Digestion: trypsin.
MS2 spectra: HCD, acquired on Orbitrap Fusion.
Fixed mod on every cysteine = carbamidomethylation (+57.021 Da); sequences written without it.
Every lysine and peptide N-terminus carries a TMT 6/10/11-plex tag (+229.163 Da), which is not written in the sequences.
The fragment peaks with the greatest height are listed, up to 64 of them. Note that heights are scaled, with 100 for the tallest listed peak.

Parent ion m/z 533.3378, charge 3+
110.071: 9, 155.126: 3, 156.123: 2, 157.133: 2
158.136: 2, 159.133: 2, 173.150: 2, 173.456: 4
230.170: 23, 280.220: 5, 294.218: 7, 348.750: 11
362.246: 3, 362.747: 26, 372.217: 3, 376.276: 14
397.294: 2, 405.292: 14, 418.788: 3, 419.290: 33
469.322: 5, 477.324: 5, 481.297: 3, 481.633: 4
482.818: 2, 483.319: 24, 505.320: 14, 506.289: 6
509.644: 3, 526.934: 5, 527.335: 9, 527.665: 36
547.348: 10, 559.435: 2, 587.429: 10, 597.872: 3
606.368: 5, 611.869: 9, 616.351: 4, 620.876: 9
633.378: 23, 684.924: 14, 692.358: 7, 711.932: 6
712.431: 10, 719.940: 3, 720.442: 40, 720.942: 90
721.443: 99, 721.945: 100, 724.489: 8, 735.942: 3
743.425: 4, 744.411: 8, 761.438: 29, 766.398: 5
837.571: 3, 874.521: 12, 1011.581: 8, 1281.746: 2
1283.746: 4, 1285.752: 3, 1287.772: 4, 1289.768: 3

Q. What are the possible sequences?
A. KHLQQEK [0.99]

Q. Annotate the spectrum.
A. prec-NH3+++ at 527.665; b3++ at 419.290; y4 at 761.438; b2++ at 362.747; b4++ at 483.319; y3 at 633.378; cleaved tag at 230.170; y2 at 505.320; y1 at 376.276; y5 at 874.521; b1 at 587.429; b5++ at 547.348; prec-H2O+++ at 527.335; imm. H at 110.071; b6++ at 611.869; y4-NH3 at 744.411; b2 at 724.489; y6 at 1011.581; b1++ at 294.218; y6++ at 506.289; y3-NH3 at 616.351; y4-H2O at 743.425; b3 at 837.571; y4-H2O++ at 372.217; a1 at 559.435